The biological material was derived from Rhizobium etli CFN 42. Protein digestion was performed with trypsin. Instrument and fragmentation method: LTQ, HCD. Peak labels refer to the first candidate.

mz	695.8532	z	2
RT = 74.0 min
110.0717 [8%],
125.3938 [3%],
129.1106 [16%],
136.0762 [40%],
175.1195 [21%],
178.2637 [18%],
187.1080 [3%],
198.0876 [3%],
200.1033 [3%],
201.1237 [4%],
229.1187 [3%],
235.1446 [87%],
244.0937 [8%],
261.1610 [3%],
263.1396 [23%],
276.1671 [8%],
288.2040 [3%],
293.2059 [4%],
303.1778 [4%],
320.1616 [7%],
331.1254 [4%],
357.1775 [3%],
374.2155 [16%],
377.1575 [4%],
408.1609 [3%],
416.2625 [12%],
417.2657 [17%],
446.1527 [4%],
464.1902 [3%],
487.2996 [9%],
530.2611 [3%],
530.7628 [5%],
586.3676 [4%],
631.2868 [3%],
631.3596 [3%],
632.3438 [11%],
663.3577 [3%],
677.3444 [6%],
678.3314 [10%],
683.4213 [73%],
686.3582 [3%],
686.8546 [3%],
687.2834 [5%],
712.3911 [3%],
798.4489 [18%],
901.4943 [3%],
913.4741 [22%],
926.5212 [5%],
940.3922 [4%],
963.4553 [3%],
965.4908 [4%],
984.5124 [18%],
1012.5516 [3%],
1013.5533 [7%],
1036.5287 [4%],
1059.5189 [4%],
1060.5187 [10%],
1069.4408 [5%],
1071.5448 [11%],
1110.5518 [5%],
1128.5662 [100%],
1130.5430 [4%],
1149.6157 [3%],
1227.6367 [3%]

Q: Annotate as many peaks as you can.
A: 136.0762: imm Y | 175.1195: y1 | 200.1033: internal AQ | 235.1446: a2 | 263.1396: b2 | 303.1778: y2 | 320.1616: b3 | 331.1254: internal GSAD | 374.2155: y3 | 487.2996: y4 | 586.3676: y5 | 683.4213: y6 | 686.8546: precursor-H2O^2 | 798.4489: y7 | 913.4741: y8 | 984.5124: y9 | 1071.5448: y10 | 1110.5518: y11-H2O | 1128.5662: y11 | 1227.6367: y12

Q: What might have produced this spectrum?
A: YVGSADDPVIAQR
Confidence in the match: high, 99%
Not ruled out: nothing close

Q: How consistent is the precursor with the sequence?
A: The expected m/z is 695.8517, making the error +2.2 ppm.

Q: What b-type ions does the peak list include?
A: b2 and b3.